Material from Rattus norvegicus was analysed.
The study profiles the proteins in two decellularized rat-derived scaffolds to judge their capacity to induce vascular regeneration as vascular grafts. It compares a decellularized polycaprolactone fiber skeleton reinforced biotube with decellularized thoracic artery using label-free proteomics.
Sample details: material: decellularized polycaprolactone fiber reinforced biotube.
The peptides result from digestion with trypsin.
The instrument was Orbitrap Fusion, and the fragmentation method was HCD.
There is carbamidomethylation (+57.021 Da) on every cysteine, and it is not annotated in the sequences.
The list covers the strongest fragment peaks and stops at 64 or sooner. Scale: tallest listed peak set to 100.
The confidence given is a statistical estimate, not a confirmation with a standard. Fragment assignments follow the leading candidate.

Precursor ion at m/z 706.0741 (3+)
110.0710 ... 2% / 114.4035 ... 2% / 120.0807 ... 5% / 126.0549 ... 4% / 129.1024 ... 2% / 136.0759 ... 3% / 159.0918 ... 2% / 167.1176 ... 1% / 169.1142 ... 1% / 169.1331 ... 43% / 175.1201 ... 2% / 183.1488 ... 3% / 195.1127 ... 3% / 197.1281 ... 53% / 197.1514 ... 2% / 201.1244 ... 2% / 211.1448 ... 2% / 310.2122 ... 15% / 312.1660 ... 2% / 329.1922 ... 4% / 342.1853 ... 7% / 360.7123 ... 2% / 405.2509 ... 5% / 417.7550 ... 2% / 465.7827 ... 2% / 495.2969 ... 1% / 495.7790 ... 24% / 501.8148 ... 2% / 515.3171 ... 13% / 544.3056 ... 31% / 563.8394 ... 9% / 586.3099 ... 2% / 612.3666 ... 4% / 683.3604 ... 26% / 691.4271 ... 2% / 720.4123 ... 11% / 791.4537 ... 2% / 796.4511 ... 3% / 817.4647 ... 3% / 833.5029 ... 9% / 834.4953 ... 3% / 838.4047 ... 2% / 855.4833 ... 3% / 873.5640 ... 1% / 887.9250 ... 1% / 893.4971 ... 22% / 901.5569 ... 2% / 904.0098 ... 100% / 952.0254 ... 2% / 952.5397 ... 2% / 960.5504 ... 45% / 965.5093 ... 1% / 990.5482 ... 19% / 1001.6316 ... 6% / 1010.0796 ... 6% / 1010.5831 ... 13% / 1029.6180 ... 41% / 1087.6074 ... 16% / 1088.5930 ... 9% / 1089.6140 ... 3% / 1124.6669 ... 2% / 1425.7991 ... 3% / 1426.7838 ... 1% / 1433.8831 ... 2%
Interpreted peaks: 175.12 -> y1 | 329.19 -> y3 | 586.31 -> y5 | 683.36 -> y6 | 342.19 -> y6++ | 796.45 -> y7 | 893.50 -> y8 | 990.55 -> y9 | 495.78 -> y9++ | 1087.61 -> y10 | 544.31 -> y10++ | 1425.80 -> y13 | 791.45 -> y14++ | 855.48 -> y15++ | 904.01 -> y16++ | 960.55 -> y17++ | 1010.08 -> y18++ | 197.13 -> b2 | 310.21 -> b3 | 691.43 -> b6 | 901.56 -> b8 | 1029.62 -> b9 | 515.32 -> b9++ | 563.84 -> b10++ | 612.37 -> b11++ | 312.17 -> y3-NH3 | 169.13 -> a2 | 873.56 -> a8 | 1001.63 -> a9 | 167.12 -> int(PP-CO) | 183.15 -> int(LP-CO) | 195.11 -> int(PP) | 211.14 -> int(LP) | 405.25 -> int(PPPL) | 720.41 -> int(PQRPLQ) | 159.09 -> imm. W | 1010.58 -> y18++ M+1
What it could be:
* PVLPQRPLQPPPLPAWPGR: near certain
Molecular formula: C101H158N28O22
Precursor mass error: -4.8 ppm
Explained intensity: 88%
Protein: EMILIN-2 (Emilin2, F1LXD8)
Protein positions: 836-854